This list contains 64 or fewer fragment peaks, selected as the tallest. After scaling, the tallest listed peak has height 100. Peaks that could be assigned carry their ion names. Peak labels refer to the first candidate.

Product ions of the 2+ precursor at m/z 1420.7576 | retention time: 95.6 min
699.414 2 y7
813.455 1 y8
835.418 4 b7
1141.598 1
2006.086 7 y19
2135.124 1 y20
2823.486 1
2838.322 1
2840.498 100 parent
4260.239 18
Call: YTILSQEPPLPSPNMFVINPVTGGIR [60%] or something unlisted [40%]
Observed mass: 2839.501 Da

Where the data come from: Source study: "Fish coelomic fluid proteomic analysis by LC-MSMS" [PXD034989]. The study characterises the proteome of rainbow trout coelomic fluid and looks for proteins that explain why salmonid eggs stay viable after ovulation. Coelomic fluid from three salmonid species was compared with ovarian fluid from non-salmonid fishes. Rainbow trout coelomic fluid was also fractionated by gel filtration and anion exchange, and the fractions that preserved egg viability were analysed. The peptides result from digestion with trypsin. These spectra were measured on timsTOF Pro.